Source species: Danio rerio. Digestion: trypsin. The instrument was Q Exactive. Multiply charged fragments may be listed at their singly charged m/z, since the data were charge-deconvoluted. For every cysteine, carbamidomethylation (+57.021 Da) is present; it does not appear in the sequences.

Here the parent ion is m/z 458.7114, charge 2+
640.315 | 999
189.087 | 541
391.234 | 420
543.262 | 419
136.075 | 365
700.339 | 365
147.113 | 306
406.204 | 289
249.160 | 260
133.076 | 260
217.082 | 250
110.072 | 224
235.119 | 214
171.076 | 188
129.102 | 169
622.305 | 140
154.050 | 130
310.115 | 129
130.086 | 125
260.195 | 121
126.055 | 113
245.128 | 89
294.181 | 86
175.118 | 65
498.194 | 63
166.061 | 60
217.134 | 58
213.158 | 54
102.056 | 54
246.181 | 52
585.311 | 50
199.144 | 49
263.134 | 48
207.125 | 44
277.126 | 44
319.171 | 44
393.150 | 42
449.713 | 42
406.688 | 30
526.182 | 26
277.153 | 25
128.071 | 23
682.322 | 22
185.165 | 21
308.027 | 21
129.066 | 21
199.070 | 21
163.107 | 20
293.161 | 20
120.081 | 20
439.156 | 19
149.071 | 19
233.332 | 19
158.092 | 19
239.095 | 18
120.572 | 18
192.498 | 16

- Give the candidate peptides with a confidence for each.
  - SEDGHPFK 0.99

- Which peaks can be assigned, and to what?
    102.06 immonium E
  110.07 immonium H
  120.08 immonium F
  129.10 y1-18
  130.09 y1-17
  147.11 y1
  189.09 a2
  199.07 b2-18
  217.08 b2
  277.15 y2-17
  293.16 y5^2
  294.18 y2
  310.12 int DGH
  391.23 y3
  439.16 int EDGH
  585.31 y5
  700.34 y6

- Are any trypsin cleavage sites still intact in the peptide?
  The peptide contains none.

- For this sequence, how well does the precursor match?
  Error -0.4 ppm vs. calculated m/z 458.7116.

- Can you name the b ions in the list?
  b2.